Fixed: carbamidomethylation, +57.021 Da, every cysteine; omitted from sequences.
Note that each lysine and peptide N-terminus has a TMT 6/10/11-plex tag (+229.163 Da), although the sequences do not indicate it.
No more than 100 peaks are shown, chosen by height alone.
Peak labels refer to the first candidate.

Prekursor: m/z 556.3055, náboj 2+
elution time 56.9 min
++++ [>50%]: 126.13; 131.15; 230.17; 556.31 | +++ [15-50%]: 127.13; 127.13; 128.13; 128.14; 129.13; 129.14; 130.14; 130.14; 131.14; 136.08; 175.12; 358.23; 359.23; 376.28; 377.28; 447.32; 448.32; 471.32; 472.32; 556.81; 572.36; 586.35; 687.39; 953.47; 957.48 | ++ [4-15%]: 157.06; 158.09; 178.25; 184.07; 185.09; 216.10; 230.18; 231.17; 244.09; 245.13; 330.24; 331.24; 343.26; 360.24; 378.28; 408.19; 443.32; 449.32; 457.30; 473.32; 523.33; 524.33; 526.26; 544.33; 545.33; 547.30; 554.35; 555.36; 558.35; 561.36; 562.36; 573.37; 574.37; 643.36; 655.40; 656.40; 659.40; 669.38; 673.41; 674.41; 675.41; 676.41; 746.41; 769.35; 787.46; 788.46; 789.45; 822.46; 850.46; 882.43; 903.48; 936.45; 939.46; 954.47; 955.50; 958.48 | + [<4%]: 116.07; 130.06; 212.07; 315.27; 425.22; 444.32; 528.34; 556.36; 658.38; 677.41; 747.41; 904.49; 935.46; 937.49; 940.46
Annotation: y1 +R = 175.12, y3 +YS = 425.22, y4 +T = 526.26, y6 +NE = 769.35, b1 +L = 343.26, b2 +N = 457.30, b3 +E = 586.35, b4 +T = 687.39, b5 +Y = 850.46, b6 +S = 937.49, y1-NH3 = 158.09, y2-NH3 = 245.13, y3-NH3 = 408.19, b4-H2O = 669.38, a1 = 315.27, a3 = 558.35, a4 = 659.40, a5 = 822.46, p-H2O²⁺ = 547.30, p²⁺ = 556.31, imm. Y = 136.08, whole tag = 230.17, reporter ion = 126.13, reporter ion = 127.13, reporter ion = 127.13, reporter ion = 128.13, reporter ion = 128.14, reporter ion = 129.13, reporter ion = 129.14, reporter ion = 130.14, reporter ion = 130.14, reporter ion = 131.14, reporter ion = 131.15, whole tag iso1 = 231.17, p²⁺ iso1 = 556.81
Leading candidate: LNETYSR (confidence 0.99)
Mods: only the fixed ones; Error: +8.3 ppm; Share of listed intensity explained: 54%; Bonds covered: 6 of 6; Organism: Desulfitobacterium hafniense; Precursor neutral mass: 1110.596 Da

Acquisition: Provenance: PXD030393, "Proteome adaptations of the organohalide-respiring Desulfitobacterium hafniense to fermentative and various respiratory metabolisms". Sample from Desulfitobacterium hafniense DCB-2. Cell pellets sonicated, SDS-solubilised, FASP digestion with Lys-C/trypsin, TMT10plex labelling, pooled, OFF-Gel fractionation into 12 fractions; nano RP C18 LC on Orbitrap Fusion Lumos, top-speed DDA with HCD. Sample conditions: strain: DCB-2; material: cells; extract: OFF-Gel peptide fraction; fraction: 07. The proteins underwent trypsin digestion. Acquisition: HCD on Orbitrap Fusion Lumos.